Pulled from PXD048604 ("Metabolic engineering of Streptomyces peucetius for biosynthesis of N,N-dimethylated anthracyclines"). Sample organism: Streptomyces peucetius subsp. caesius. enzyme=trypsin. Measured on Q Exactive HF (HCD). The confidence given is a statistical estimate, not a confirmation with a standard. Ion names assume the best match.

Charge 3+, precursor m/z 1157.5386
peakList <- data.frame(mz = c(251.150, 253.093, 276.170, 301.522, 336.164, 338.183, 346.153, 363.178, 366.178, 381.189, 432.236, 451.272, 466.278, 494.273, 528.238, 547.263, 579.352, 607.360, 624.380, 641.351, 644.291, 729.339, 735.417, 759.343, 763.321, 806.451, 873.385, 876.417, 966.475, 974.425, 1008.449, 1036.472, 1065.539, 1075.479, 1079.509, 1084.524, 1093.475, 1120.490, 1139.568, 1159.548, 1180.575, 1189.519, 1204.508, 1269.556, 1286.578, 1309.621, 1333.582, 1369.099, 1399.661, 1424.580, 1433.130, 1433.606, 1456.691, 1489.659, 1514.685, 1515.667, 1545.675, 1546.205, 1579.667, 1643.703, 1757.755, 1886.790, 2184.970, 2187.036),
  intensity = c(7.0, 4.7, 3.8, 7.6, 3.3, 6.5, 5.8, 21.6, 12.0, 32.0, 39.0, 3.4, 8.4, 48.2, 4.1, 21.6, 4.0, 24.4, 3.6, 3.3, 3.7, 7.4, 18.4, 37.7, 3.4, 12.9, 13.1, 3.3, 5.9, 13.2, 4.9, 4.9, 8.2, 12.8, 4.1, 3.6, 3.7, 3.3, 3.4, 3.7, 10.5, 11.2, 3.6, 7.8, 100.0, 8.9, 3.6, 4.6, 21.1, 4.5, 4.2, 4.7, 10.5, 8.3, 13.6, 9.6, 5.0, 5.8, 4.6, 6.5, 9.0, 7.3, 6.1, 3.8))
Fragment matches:
| m/z | ion |
|---|---|
| 432.236 | y3 +WAR |
| 547.263 | y4 +D |
| 759.343 | y6 +PD |
| 873.385 | y7 +N |
| 974.425 | y8 +T |
| 1075.479 | y9 +T |
| 1189.519 | y10 +N |
| 1286.578 | y11 +P |
| 1399.661 | y12 +L |
| 1514.685 | y13 +D |
| 1757.755 | y15 +NE |
| 1886.790 | y16 +E |
| 381.189 | b3 +[+57.0215]-VSH |
| 494.273 | b4 +L |
| 607.360 | b5 +L |
| 735.417 | b6 +Q |
| 806.451 | b7 +A |
| 966.475 | b8 +C[+57.0215] |
| 1065.539 | b9 +V |
| 1180.575 | b10 +D |
| 1309.621 | b11 +E |
| 1456.691 | b12 +F |
| 1036.472 | b17^2 |
| 1269.556 | y11-NH3 |
| 363.178 | b3-H2O |
| 466.278 | a4 |
| 251.150 | int(HL) |
| 276.170 | int(FK) |
| 338.183 | int(SHL) |
| 528.238 | int(PNTTN) |
Putative IDs: {"[+57.0215]-VSHLLQAC[+57.0215]VDEFKENEDLPNTTNPDDWAR": "about even", "VSH[+57.0215]LLQAC[+57.0215]VDEFKENEDLPNTTNPDDWAR": "less likely"}
Precursor neutral mass: 3469.594 Da